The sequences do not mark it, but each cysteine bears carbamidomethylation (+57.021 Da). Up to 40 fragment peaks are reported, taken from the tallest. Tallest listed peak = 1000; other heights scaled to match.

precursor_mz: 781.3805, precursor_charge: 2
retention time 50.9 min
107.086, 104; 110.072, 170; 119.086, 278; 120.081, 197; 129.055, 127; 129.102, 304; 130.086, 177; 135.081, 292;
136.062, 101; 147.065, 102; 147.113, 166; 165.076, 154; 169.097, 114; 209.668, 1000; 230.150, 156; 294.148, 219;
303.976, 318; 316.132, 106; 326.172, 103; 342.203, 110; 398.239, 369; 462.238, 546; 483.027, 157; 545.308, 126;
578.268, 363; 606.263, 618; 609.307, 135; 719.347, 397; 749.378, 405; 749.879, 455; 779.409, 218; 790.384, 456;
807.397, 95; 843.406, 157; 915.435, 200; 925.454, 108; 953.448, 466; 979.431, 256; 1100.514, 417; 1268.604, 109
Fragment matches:
| m/z | ion |
|---|---|
| 110.072 | Imm-H |
| 120.081 | Imm-F |
| 129.102 | y1-H2O |
| 130.086 | y1-NH3 |
| 147.113 | y1 |
| 169.097 | PA internal |
| 230.150 | y2-CH4SO |
| 294.148 | y2 |
| 316.132 | PAM[Oxidation] internal |
| 398.239 | y4-CH4SO |
| 462.238 | y4 |
| 545.308 | y5-CH4SO |
| 578.268 | a6 |
| 606.263 | b6 |
| 609.307 | y5 |
| 719.347 | b7 |
| 749.378 | p-CH4SO^2+ |
| 749.879 | p-CH4SO^2+ isotope |
| 779.409 | y7-CH4SO |
| 790.384 | b8 |
| 843.406 | y7 |
| 925.454 | a9 |
| 953.448 | b9 |
| 1100.514 | b10 |
| 1268.604 | b12 |
Peptide call: [Gln->pyro-Glu]-QVSNGHIAYFPAM[Oxidation]K - 99%
Modified residues: cyclisation to pyroglutamate on the N-terminus and oxidation on M13 | Precursor mass error: +4.4 ppm | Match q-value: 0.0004 | Organism: Mus musculus | Measured neutral mass: 1560.746 Da | Residues whose order the peaks leave open: Q1-H6, P11-A12

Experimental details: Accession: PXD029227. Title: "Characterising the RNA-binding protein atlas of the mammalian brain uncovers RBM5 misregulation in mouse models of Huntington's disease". The sample derives from Mus musculus. Experimental condition: material: brain hemisphere dissociated cells; genotype: wild type (R6/2 littermate); treatment: not cross-linked; extract: oligo(dT) pull-down of RNA-bound peptides; method: Q Exactive HF, C18 nanoLC, DDA. The protease here was trypsin. MS2 fragmentation method: HCD.